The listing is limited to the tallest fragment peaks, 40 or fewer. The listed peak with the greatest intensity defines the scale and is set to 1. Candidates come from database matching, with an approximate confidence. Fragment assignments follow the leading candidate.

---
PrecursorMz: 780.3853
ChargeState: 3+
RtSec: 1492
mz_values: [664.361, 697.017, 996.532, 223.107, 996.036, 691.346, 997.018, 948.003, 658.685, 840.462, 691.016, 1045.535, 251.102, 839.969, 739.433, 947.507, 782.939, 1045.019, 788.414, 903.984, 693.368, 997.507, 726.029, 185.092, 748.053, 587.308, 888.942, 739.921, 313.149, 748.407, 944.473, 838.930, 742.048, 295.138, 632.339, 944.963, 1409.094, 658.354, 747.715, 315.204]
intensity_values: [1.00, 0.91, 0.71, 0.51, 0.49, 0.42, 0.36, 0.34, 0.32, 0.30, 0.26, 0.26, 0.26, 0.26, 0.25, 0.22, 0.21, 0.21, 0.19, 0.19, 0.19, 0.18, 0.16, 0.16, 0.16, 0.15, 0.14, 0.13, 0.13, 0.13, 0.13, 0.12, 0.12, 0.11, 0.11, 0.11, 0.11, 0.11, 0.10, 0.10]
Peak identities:
mz,ion
223.107,a2
251.102,b2
295.138,internal-PSQ-H2O
313.149,internal-PSQ
315.204,y3
697.017,y18+++
726.029,y19+++
739.433,y13-H3PO4++
747.715,precursor-H3PO4+++
748.053,precursor-H3PO4+++ M+1
782.939,y14-H3PO4++
788.414,y13++
839.969,y15-H3PO4++
888.942,y15++
903.984,y16-H3PO4++
944.473,y16-NH3++
947.507,y17-H3PO4++
948.003,y17-H3PO4++ M+1
996.036,y18-H3PO4++
996.532,y18-H3PO4++ M+1
1045.019,y18++
Peptide: YSPSQNSPIHHIPSRRS[Phospho]PAK
Confidence: 0.65
Runners-up: YSPSQNSPIHHIPS[Phospho]RRSPAK [0.20]
The site of the modification is ambiguous.

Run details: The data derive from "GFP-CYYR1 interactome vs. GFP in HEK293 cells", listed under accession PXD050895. Biological source: Homo sapiens. Sample details: strain: HEK293; material: cell lysate; extract: GFP-Trap affinity pull-down. Digestion enzyme: trypsin. Note that the data were acquired on Q Exactive HF-X with HCD fragmentation.